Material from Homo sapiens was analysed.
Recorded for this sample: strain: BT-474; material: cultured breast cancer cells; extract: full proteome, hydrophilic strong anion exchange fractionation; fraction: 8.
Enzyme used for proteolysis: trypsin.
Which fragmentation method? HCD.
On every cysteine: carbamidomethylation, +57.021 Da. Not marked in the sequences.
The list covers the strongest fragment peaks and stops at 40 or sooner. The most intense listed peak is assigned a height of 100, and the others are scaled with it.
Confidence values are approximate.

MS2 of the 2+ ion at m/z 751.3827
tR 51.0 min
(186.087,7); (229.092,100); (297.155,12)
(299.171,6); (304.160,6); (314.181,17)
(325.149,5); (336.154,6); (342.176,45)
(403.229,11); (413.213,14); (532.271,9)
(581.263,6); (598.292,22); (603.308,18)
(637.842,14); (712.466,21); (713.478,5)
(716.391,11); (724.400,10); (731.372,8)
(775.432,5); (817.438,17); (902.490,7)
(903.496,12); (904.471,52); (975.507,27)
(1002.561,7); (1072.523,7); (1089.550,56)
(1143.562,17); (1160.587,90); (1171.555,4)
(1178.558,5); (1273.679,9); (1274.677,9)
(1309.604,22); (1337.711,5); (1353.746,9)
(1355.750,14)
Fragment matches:
304.160 → y2 +ER
403.229 → y3 +V
532.271 → y4 +E
603.308 → y5 +A
716.391 → y6 +L
817.438 → y7 +T
904.471 → y8 +S
975.507 → y9 +A
1089.550 → y10 +N
1160.587 → y11 +A
1273.679 → y12 +I
229.092 → b2 +[Carbamyl]-NA
342.176 → b3 +I
413.213 → b4 +A
598.292 → b6 +NA
1072.523 → y10-NH3
1143.562 → y11-NH3
325.149 → b3-NH3
581.263 → b6-NH3
314.181 → a3
186.087 → internal-AN
299.171 → internal-IAN
1274.677 → y12 iso1
Proposed peptide: [Carbamyl]-NAIANASTLAEVER
Estimated confidence: near certain, 99%
Close rivals: none close
Intensity explained: 77% | Protein match: U2 small nuclear ribonucleoprotein A' (SNRPA1, P09661) | Protein positions: 206-219 | Neutral mass: 1500.751 Da